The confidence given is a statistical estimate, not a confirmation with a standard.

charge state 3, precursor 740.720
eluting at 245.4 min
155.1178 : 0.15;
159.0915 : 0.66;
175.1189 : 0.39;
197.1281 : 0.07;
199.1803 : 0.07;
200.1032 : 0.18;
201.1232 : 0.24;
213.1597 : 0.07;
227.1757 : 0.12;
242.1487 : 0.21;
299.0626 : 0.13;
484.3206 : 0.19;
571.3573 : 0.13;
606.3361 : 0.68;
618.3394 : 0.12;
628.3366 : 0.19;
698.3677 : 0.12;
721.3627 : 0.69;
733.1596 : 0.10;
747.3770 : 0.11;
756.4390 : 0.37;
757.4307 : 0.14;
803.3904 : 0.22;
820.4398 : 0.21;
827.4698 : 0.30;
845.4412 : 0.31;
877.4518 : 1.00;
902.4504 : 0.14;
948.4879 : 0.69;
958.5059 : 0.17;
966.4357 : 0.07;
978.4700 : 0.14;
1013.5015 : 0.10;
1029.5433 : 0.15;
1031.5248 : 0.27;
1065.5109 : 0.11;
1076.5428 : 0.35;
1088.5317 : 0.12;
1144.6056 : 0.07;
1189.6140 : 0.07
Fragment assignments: 175.1189 y1, 606.3361 y5, 721.3627 y6, 820.4398 y7, 877.4518 y8, 948.4879 y9, 1076.5428 y10, 698.3677 b6, 845.4412 b7, 1031.5248 b8, 1144.6056 b9, 1013.5015 b8-H2O, 200.1032 int(QA), 242.1487 int(LQ), 159.0915 imm(W)
Best hit: (+42.01)-VKDALEFWLQAGVDGFQVR
P(correct): 0.99
Modifications: acetylation on the N-terminus; Monoisotopic mass: 2219.1375 Da; Protein: Amino acid transporter heavy chain SLC3A2 (SLC3A2, P08195); Location: 330-348; Taxon: Homo sapiens; Residues whose order the peaks leave open: V1-E6, G15-V18

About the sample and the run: The sample was obtained from Homo sapiens. Sample details: strain: OVISE; material: cultured cells; genotype: ARID1A mutant with tet-inducible wild-type ARID1A; treatment: vehicle (DMSO); time: 96 h; medium: RPMI 1640 with 10% fetal calf serum. The enzyme used for digestion was trypsin. Precursor fragmentation: HCD.